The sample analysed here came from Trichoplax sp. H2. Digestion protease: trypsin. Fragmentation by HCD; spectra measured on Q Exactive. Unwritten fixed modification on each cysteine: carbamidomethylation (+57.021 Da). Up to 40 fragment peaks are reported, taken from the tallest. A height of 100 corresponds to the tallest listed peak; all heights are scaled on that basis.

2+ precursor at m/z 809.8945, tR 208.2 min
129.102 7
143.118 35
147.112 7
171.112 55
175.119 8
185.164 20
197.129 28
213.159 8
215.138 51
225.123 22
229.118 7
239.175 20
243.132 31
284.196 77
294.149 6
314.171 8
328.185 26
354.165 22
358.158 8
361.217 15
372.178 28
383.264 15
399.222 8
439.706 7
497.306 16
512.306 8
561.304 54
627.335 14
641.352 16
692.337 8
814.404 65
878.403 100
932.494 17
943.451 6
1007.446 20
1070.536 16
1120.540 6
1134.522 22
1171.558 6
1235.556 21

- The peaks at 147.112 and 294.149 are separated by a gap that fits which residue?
  Peak-to-peak difference 147.037; matches methionine (M) with oxidation, residue mass 147.035.

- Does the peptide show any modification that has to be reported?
  Yes: oxidation on M13.

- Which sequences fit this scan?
  1. EIEIAQNEMPGLM(ox)K (confidence 0.99)

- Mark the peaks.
  y1-H2O 129.102
y1 147.112
a2 215.138
b2-H2O 225.123
b2 243.132
y2 294.149
internal-EIA 314.171
b3-H2O 354.165
b3 372.178
y5-CH4SO 497.306
y5 561.304
y6 692.337
y10 1134.522
Likely interfering peptide: AVLVDLEPGTM(ox)DSVR/2 at m/z 809.41, with b2 171.112, y1 175.119, b3 284.196, y3 361.217, b4 383.264, y8 878.403, y9 1007.446, y11 1235.556